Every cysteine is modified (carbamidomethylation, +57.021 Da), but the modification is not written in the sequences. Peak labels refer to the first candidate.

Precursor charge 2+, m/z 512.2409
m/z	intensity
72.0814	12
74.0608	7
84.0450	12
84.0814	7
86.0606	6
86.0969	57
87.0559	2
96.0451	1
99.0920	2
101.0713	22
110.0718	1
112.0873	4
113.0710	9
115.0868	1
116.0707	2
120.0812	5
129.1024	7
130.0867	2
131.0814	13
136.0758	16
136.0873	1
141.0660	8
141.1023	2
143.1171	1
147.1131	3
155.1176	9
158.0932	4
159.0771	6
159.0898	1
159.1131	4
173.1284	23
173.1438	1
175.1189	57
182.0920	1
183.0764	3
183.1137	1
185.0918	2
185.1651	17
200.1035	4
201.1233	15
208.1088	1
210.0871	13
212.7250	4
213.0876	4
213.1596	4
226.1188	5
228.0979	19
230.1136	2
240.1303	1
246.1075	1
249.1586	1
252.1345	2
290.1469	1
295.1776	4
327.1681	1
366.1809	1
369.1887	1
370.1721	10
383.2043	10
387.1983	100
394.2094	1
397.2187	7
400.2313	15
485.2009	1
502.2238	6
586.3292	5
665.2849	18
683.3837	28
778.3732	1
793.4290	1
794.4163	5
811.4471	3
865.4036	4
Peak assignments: 175.12 y1 +R, 290.15 y2 +D, 387.20 y3 +P, 502.22 y4 +D, 665.28 y5 +Y, 778.37 y6 +I, 865.40 y7 +S, 159.08 b2 +GT, 246.11 b3 +S, 158.09 y1-NH3, 369.19 y3-H2O, 370.17 y3-NH3, 485.20 y4-NH3, 141.07 b2-H2O, 228.10 b3-H2O, 131.08 a2, 173.13 int SI-CO, 183.11 int SI-H2O, 185.09 int DP-CO, 201.12 int SI, 213.09 int DP, 74.06 imm T, 86.10 imm L/I, 112.09 imm R-NH3, 136.08 imm Y
Sequence: GTSIYDPDR [near certain, 99%]
Modified residues: none; Share of listed intensity explained: 60%; Backbone bonds with an ion: 7 of 8; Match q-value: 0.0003; Protein match: Outer membrane protein assembly factor BamA (bamA, N0B5K9); Location: 223-231; Measured neutral mass: 1022.467 Da; Order not fixed by the main ion series: G1-T2

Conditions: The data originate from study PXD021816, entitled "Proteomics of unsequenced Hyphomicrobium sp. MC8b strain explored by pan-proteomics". The analysed material came from Hyphomicrobium sp. MC8b. Recorded for this sample: strain: MC8b; material: cells; medium: mineral minimal medium; time: exponential phase; genome: PRJEB40967. Proteolytic enzyme: trypsin. Source instrument: Q Exactive HF.